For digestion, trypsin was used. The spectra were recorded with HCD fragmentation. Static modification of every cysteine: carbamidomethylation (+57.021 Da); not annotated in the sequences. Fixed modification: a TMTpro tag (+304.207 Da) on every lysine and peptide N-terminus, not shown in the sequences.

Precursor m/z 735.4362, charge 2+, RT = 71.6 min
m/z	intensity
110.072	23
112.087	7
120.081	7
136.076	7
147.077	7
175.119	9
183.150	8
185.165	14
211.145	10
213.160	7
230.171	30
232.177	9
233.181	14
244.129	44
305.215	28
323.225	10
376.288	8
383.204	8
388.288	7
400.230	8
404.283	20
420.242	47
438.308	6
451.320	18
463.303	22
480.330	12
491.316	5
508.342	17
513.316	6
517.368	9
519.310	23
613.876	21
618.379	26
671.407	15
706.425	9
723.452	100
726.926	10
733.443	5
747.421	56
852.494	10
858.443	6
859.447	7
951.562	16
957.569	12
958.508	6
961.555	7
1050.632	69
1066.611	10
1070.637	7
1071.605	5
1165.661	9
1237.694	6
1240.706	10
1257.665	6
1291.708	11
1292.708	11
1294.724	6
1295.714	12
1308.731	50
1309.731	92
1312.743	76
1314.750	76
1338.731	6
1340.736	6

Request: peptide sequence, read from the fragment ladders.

The precursor has m/z 735.4362 and charge 2+, which gives a neutral mass of 1468.858 Da.

The y-ion series, read from the C-terminus, with a start of 19.018 (water plus a proton):
y1 147.077: +128.059 = Q
y2 244.129: +97.052 = P
y3 400.230: +156.101 = R
y4 513.316: +113.086 = L/I
y6 723.452: +210.136 = possibly L/I + P
y7 852.494: +129.042 = E
y8 951.562: +99.068 = V
y9 1050.632: +99.070 = V
From the end of the y ladder to the whole peptide (MH+): 419.23 = D with the terminal +304.21

b ions in order from the N-terminus, measured from a proton (1.007):
b1 420.242: +419.235 = D with the terminal +304.21
b2 519.310: +99.068 = V
b3 618.379: +99.069 = V
b4 747.421: +129.042 = E
b? 1070.637: +323.216 = an open gap
MH+ less water exceeds the last b ion by 381.22, corresponding to an open gap

Sequence with mass gaps: DVVE(210.136 Da)LRPQ. I and L are not distinguished.

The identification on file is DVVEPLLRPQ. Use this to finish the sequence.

210.136 = PL (calculated 210.137)
Total: 1468.857 Da calculated, 1468.858 Da from the precursor.

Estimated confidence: firm
Explained peaks: 112.09 (imm R-NH3), 147.08 (y(1)), 244.13 (y(2)), 305.22 (cleaved tag), 383.20 (y(3)-NH3), 400.23 (y(3)), 420.24 (b(1)), 480.33 (internal PLLR), 491.32 (a(2)), 513.32 (y(4)), 519.31 (b(2)), 613.88 (b(8) 2+), 618.38 (b(3)), 706.43 (y(6)-NH3), 723.45 (y(6)), 726.93 (precursor-NH3 2+), 747.42 (b(4)), 852.49 (y(7)), 951.56 (y(8)), 1050.63 (y(9)), 1070.64 (b(7))